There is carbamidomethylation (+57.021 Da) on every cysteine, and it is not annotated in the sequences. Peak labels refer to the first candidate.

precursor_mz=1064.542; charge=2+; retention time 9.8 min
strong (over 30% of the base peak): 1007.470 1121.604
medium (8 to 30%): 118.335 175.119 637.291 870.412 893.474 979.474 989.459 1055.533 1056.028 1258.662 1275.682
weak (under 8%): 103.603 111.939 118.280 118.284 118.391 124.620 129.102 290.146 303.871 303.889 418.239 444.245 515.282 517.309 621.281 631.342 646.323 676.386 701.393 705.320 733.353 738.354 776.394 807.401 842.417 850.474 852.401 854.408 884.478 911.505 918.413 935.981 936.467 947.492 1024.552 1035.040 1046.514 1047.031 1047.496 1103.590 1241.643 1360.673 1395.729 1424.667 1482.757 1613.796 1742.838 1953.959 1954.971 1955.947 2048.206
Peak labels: 175.119 -> y1 +R | 290.146 -> y2 +D | 418.239 -> y3 +K | 517.309 -> y4 +V | 911.505 -> y8 | 1024.552 -> y9 +P(+15.99) | 1121.604 -> y10 +P | 1258.662 -> y11 +H | 1395.729 -> y12 +H | 1482.757 -> y13 +S | 1613.796 -> y14 +M | 807.401 -> y14^2 | 1742.838 -> y15 +E | 515.282 -> b5 | 646.323 -> b6 +M | 733.353 -> b7 +S | 870.412 -> b8 +H | 1007.470 -> b9 +H | 1953.959 -> b18 | 1103.590 -> y10-H2O | 1241.643 -> y11-NH3 | 852.401 -> b8-H2O | 989.459 -> b9-H2O | 842.417 -> a8 | 979.474 -> a9 | 1055.533 -> prec-H2O^2 | 1056.028 -> prec-NH3^2 | 1954.971 -> b18 iso1
First choice: GSIKEMSHHPP(+15.99)GHTVVKDR
Probability: 0.98
Competing matches: none close
Molecular formula: C90H146N30O28S
Calculated monoisotopic mass: 2127.0644 Da
Explained intensity: 72%
Cleavages seen: 12 of 18
Protein: Sarcoplasmic reticulum histidine-rich calcium-binding protein (HRC, P23327)
Organism: Homo sapiens

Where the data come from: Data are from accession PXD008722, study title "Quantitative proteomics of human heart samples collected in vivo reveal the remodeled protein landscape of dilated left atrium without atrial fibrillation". Organism(s): Homo sapiens. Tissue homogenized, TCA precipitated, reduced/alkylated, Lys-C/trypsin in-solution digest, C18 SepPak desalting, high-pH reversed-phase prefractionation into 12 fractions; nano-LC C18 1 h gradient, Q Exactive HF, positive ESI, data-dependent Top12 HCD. The sample: material: right atrium biopsy; clinical group: mitral valve regurgitation; fraction: 5. Peptides were generated by digestion with trypsin. Peptide fragmentation: HCD.